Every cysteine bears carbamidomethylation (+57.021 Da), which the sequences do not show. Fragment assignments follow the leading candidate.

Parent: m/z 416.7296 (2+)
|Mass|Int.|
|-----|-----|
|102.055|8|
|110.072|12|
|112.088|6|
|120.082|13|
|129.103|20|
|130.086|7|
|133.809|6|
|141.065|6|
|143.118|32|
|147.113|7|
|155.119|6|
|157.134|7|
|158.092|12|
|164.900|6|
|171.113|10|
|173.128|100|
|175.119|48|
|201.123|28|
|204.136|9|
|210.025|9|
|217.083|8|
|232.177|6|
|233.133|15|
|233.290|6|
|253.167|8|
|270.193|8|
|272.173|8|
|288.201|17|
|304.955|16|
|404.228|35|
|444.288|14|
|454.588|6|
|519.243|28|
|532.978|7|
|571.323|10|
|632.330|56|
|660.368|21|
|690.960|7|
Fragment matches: 175.119 = y1 +R; 404.228 = y3 +TQ; 519.243 = y4 +D; 632.330 = y5 +L; 201.123 = b2 +SL; 158.092 = y1-NH3; 173.128 = a2; 217.083 = internal-DT; 112.088 = imm. R-NH3
First choice: SLLDTQR (prob. 60%)

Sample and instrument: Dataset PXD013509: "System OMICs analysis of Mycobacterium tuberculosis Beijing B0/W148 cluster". The sample under study is from Mycobacterium tuberculosis. The digesting enzyme was trypsin. Instrument for these spectra: Q Exactive.